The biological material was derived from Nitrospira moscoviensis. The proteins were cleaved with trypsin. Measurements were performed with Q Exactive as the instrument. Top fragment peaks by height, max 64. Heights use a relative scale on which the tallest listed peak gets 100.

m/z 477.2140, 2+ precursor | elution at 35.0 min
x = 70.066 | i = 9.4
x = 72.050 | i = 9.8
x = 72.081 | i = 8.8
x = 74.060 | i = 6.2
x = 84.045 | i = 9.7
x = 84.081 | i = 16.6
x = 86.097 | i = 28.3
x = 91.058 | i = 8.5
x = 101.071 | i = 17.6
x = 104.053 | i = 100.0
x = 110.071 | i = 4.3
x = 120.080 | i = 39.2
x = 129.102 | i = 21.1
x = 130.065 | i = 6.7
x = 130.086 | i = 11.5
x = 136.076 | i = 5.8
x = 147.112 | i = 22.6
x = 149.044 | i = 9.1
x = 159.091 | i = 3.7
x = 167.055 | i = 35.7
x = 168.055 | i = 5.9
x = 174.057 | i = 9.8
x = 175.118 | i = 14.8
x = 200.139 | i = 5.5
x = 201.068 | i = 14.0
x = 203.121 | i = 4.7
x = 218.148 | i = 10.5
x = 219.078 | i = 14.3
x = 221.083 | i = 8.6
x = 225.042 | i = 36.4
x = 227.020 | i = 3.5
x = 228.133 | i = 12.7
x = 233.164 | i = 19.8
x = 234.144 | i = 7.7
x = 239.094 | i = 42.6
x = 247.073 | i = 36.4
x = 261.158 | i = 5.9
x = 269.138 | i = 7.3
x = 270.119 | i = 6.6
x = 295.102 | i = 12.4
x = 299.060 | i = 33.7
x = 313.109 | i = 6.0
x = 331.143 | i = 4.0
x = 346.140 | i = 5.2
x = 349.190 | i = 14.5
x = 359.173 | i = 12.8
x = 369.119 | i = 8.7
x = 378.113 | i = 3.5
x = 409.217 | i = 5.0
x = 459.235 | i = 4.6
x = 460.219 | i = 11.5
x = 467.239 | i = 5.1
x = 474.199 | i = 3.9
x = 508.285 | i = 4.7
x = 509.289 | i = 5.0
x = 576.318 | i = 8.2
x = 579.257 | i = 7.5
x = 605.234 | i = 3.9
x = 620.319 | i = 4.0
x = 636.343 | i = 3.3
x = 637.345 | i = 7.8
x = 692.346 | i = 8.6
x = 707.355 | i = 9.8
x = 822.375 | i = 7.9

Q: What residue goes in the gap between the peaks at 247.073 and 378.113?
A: Observed difference: 131.040. Matching residue: methionine (M). Residue mass: 131.040.

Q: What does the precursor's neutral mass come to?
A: The calculation (m/z − 1.00728) × 2 returns 952.413 Da.

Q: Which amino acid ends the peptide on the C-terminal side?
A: The residue is lysine (K).

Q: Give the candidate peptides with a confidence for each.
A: MDMVQMAK (confidence 99%)

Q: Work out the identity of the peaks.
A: 72.081 = Imm-V, 84.045 = Imm-Q-NH3, 84.081 = Imm-K-NH3, 101.071 = Imm-Q, 104.053 = Imm-M, 129.102 = y1-H2O, 130.086 = y1-NH3, 147.112 = y1, 200.139 = y2-H2O, 218.148 = y2, 219.078 = a2, 247.073 = b2, 331.143 = int QMA, 346.140 = int DMV, 349.190 = y3, 359.173 = int MVQ, 378.113 = b3, 459.235 = y4-H2O, 460.219 = y4-NH3, 474.199 = int DMVQ, 576.318 = y5, 605.234 = b5, 707.355 = y6, 822.375 = y7